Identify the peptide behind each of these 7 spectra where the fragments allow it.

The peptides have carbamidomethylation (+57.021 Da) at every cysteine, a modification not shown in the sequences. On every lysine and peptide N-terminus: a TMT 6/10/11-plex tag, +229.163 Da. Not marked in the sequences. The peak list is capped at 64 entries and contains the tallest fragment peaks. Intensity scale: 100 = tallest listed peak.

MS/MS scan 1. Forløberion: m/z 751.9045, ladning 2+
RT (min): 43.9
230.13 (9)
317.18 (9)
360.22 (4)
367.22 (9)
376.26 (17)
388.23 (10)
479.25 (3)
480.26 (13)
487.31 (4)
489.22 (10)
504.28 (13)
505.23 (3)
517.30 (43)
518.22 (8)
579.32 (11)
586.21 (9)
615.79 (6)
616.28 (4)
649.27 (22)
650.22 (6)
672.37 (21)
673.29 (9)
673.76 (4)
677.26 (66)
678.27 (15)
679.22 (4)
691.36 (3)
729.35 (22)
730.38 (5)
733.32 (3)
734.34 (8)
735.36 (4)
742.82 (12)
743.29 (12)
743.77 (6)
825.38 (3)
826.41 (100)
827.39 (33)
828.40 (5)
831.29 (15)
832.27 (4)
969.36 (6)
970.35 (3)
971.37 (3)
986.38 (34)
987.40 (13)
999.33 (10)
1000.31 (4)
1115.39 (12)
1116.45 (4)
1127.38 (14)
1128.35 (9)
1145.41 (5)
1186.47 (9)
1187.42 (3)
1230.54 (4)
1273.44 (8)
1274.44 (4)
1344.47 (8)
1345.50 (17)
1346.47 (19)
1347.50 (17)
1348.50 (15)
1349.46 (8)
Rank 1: SAECPGPAQK
Probability correct: 0.99
Formula: C58[13C]8H109N15[15N]2O20S
Precursor error: -1.3 ppm
Bonds covered: 8 of 9
Observed mass: 1501.794 Da
Interpreted peaks: [(317.18, "b1"), (360.22, "a2"), (376.26, "y1"), (388.23, "b2"), (487.31, "y2-NH3"), (489.22, "a3"), (504.28, "y2"), (505.23, "y2 isotope"), (517.30, "b3"), (518.22, "b3 isotope"), (649.27, "a4"), (672.37, "y4"), (673.29, "y4 isotope"), (677.26, "b4"), (678.27, "b4 isotope"), (729.35, "y5"), (730.38, "y5 isotope"), (742.82, "precursor-H2O++"), (826.41, "y6"), (827.39, "y6 isotope"), (831.29, "b6"), (832.27, "b6 isotope"), (969.36, "y7-NH3"), (970.35, "y7-NH3 isotope"), (971.37, "a8"), (986.38, "y7"), (987.40, "y7 isotope"), (999.33, "b8"), (1000.31, "b8 isotope"), (1115.39, "y8"), (1116.45, "y8 isotope"), (1127.38, "b9"), (1128.35, "b9 isotope"), (1186.47, "y9"), (1187.42, "y9 isotope")]

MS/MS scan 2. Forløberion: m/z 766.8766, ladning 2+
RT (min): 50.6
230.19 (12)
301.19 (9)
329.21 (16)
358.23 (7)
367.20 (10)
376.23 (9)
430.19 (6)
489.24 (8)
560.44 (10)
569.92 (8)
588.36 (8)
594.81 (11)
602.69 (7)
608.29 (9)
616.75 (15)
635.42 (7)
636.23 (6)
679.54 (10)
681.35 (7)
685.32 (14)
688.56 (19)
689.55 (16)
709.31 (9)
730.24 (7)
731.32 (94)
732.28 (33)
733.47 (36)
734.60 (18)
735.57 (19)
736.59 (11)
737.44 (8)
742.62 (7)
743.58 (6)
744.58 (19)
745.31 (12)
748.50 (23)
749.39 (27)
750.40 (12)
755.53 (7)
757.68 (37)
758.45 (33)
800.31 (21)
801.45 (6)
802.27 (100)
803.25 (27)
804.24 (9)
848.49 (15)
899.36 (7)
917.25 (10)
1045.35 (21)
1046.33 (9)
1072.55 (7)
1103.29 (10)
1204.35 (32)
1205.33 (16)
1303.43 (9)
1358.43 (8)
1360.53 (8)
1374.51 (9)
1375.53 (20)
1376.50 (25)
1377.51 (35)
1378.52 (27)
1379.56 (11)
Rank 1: VTWDGHSGSMAR
Probability correct: 0.99
Formula: C62[13C]4H102N19[15N]O20S
Precursor error: -1.2 ppm
Bonds covered: 7 of 11
Observed mass: 1531.739 Da
Interpreted peaks: [(301.19, "a1"), (329.21, "b1"), (430.19, "b2"), (588.36, "a3"), (602.69, "y11++"), (608.29, "y6"), (731.32, "b4"), (732.28, "b4 isotope"), (745.31, "y7"), (757.68, "precursor-H2O++"), (802.27, "y8"), (803.25, "y8 isotope"), (899.36, "y9-H2O"), (917.25, "y9"), (1103.29, "y10"), (1204.35, "y11"), (1205.33, "y11 isotope"), (1358.43, "b11")]

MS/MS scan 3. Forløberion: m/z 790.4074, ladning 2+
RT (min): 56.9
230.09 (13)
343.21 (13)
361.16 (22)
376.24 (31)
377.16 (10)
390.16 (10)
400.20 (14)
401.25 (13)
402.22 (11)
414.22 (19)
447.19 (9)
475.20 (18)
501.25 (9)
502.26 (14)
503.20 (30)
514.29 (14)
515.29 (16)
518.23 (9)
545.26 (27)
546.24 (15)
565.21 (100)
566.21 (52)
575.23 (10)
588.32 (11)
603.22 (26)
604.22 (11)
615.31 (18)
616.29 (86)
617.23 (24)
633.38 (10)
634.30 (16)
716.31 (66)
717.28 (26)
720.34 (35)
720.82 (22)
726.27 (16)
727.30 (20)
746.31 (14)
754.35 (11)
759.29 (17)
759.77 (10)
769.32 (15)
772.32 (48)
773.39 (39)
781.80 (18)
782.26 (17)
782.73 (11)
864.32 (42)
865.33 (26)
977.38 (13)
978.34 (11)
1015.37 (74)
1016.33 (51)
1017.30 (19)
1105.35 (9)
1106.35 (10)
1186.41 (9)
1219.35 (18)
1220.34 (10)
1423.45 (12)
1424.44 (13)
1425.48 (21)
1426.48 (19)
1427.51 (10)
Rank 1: MNGALPSDAVGYR
Probability correct: 0.90
Formula: C65[13C]4H111N18[15N]O21S
Precursor error: -1.6 ppm
Bonds covered: 5 of 12
Observed mass: 1578.800 Da
Interpreted peaks: [(361.16, "b1"), (447.19, "a2"), (475.20, "b2"), (565.21, "y5"), (575.23, "a4"), (603.22, "b4"), (604.22, "b4 isotope"), (716.31, "b5"), (717.28, "b5 isotope"), (864.32, "y8"), (865.33, "y8 isotope"), (977.38, "y9"), (1015.37, "b8"), (1016.33, "b8 isotope"), (1105.35, "y11")]

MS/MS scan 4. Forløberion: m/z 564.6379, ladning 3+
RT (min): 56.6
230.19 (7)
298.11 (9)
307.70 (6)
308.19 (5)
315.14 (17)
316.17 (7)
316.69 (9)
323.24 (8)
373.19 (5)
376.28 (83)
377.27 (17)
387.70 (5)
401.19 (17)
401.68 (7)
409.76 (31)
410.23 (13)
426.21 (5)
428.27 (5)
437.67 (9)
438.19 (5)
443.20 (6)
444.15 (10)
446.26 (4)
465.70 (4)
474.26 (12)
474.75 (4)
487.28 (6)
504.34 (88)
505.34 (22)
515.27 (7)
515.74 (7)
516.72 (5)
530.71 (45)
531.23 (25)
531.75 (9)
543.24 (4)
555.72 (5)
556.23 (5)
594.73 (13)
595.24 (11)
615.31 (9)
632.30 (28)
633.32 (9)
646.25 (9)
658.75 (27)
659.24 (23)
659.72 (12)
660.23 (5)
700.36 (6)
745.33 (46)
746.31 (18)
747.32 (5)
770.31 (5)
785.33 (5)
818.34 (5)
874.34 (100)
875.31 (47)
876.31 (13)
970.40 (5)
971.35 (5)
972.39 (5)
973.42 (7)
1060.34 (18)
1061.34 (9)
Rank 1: LCELEADGQAK
Probability correct: 0.70
Alternatives: LCELEADQGAK (confidence 0.15); LCELEADGAQK (confidence 0.05); ESEAVEWQQK (confidence 0.05)
Observed mass: 1690.892 Da
Interpreted peaks, taking the likeliest candidate: [(315.14, "a1"), (316.69, "y4++ or b3++"), (376.28, "y1"), (377.27, "y1 isotope"), (409.76, "y6++"), (437.67, "b5++"), (474.26, "y7++"), (530.71, "y8++ or b7++"), (595.24, "y9++"), (632.30, "y4 or b3"), (658.75, "b10++"), (745.33, "b4"), (746.31, "b4 isotope"), (818.34, "y6"), (874.34, "b5"), (875.31, "b5 isotope"), (1060.34, "b7 or y8")]

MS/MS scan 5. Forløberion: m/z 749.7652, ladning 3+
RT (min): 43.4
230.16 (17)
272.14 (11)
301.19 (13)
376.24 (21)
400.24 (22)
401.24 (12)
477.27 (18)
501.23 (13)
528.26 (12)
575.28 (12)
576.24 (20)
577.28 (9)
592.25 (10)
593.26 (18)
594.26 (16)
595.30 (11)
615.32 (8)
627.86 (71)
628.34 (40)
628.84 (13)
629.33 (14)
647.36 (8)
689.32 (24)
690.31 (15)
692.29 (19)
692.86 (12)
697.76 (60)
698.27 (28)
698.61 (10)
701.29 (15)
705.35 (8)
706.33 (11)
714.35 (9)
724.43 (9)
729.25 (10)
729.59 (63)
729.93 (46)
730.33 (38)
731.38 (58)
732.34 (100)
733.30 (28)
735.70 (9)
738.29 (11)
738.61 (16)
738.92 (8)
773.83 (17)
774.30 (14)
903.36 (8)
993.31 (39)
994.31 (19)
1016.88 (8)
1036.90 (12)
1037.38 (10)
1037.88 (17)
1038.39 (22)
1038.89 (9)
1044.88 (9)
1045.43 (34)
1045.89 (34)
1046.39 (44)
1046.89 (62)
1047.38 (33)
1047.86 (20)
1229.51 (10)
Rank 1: GREEYEGPNKKPR
Probability correct: 0.90
Formula: C90[13C]12H166N25[15N]3O28
Precursor error: -0.1 ppm
Bonds covered: 7 of 12
Observed mass: 2246.274 Da
Interpreted peaks: [(272.14, "y2"), (400.24, "y6+++"), (627.86, "y7++"), (692.86, "y8++"), (701.29, "b4"), (773.83, "y9++"), (903.36, "y11++"), (993.31, "b6"), (994.31, "b6 isotope"), (1037.38, "b12++")]

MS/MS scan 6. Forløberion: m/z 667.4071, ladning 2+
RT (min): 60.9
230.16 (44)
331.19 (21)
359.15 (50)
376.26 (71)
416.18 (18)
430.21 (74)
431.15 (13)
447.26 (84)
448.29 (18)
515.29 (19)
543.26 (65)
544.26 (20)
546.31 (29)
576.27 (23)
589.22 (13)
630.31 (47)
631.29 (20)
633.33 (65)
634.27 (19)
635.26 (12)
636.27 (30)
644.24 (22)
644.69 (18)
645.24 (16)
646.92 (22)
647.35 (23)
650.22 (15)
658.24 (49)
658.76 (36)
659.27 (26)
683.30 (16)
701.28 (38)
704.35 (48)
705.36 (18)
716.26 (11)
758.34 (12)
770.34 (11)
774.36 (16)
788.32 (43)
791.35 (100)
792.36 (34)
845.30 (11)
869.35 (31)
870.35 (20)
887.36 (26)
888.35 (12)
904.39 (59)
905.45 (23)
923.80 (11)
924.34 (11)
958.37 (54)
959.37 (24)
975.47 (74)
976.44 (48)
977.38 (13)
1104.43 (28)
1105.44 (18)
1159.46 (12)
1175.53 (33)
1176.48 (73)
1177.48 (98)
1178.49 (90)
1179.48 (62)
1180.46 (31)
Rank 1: EALSASVAK
Probability correct: 0.99
Formula: C53[13C]8H106N12[15N]2O18
Precursor error: -1.7 ppm
Bonds covered: 8 of 8
Observed mass: 1332.800 Da
Interpreted peaks: [(331.19, "a1"), (359.15, "b1"), (376.26, "y1"), (430.21, "b2"), (431.15, "b2 isotope"), (447.26, "y2"), (448.29, "y2 isotope"), (515.29, "a3"), (543.26, "b3"), (544.26, "b3 isotope"), (546.31, "y3"), (630.31, "b4"), (631.29, "b4 isotope"), (633.33, "y4"), (634.27, "y4 isotope"), (658.24, "precursor-H2O++"), (683.30, "b5-H2O"), (701.28, "b5"), (704.35, "y5"), (705.36, "y5 isotope"), (770.34, "b6-H2O"), (774.36, "y6-NH3"), (788.32, "b6"), (791.35, "y6"), (792.36, "y6 isotope"), (887.36, "b7"), (888.35, "b7 isotope"), (904.39, "y7"), (905.45, "y7 isotope"), (958.37, "b8"), (959.37, "b8 isotope"), (975.47, "y8"), (976.44, "y8 isotope")]

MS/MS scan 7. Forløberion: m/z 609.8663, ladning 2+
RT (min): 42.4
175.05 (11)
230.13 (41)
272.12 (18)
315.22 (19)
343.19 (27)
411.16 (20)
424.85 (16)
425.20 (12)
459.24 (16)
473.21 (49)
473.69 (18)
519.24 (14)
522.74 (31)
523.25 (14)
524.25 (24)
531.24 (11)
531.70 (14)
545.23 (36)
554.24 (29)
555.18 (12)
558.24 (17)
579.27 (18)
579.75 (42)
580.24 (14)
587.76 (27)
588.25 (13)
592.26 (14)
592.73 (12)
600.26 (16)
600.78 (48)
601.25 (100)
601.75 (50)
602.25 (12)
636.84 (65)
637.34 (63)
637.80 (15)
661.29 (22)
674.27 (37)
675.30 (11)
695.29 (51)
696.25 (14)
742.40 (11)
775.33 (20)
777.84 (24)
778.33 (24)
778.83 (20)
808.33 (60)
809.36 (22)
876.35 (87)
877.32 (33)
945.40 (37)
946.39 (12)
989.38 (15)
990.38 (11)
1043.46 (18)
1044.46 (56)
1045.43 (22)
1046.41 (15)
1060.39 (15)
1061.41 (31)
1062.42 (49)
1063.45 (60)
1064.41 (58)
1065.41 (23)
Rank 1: ITNHIHVR
Probability correct: 0.99
Formula: C51[13C]4H92N17[15N]O13
Precursor error: -1.3 ppm
Bonds covered: 7 of 7
Observed mass: 1217.718 Da
Interpreted peaks: [(175.05, "y1"), (315.22, "a1"), (343.19, "b1"), (411.16, "y3"), (473.21, "b6++"), (522.74, "b7++"), (524.25, "y4"), (558.24, "b3"), (600.78, "precursor-H2O++"), (601.75, "precursor-NH3++"), (661.29, "y5"), (695.29, "b4"), (696.25, "b4 isotope"), (775.33, "y6"), (808.33, "b5"), (809.36, "b5 isotope"), (876.35, "y7"), (877.32, "y7 isotope"), (945.40, "b6"), (946.39, "b6 isotope"), (1044.46, "b7"), (1045.43, "b7 isotope")]

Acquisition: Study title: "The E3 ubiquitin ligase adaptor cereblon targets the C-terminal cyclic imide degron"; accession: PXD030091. Species listed for the study: Homo sapiens and Bos taurus. Recorded for this sample: strain: MM.1S; material: cells. Digestion protease: trypsin. Mass spectrometer Orbitrap Fusion Lumos, fragmentation CID. Low-resolution MS/MS; allow 0.5 m/z on fragment masses.